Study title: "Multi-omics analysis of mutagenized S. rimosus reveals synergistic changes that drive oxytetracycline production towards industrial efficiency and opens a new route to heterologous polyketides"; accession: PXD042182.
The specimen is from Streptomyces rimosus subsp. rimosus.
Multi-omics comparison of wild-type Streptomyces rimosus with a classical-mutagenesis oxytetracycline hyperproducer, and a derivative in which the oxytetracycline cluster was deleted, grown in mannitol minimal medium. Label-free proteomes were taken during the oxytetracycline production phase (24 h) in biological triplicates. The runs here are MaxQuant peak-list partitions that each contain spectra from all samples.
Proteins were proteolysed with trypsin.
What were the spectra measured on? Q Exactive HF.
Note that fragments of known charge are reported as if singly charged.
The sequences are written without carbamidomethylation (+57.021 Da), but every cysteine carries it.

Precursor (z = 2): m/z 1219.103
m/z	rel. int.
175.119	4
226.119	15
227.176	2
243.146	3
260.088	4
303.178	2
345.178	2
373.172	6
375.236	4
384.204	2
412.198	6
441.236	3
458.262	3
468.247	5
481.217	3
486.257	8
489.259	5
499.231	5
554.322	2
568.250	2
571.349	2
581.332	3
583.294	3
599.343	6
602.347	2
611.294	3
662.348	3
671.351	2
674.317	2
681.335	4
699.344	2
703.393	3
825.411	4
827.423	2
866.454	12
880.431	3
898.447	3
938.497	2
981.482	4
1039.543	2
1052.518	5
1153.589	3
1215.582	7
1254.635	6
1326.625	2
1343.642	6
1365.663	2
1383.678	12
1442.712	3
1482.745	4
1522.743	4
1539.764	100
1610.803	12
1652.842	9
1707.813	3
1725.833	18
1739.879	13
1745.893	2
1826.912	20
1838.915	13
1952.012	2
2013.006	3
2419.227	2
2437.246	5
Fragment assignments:
y12+	1539.764
y15+	1826.912
internal-PQ	226.119
y14+	1739.879
y6+	866.454
y13+	1652.842
y9+	1215.582
y10+	1343.642
internal-PQW	412.198
y3+	489.259
y8+	1052.518
internal-PQWS	499.231
y12-NH3+	1522.743
y7+	981.482
y1+	175.119
y16+	2013.006
b9+	898.447
b6+	611.294
y5+	703.393
y11+	1442.712
b9-H2O+	880.431
internal-PQWSSL	699.344
y10-NH3+	1326.625
y2+	303.178
internal-PVQYAD	674.317
y4+	602.347
Putative IDs:
  GAAPQWSSLPVQYADYTLWQR - near certain, 99%
Modifications: none | Theoretical neutral mass: 2436.1862 Da | Bonds covered: 16 of 20 | Protein match: Tyrocidine synthase 3 (tycC3, A0ABY3YY77) | Species: Streptomyces rimosus | Measured neutral mass: 2436.191 Da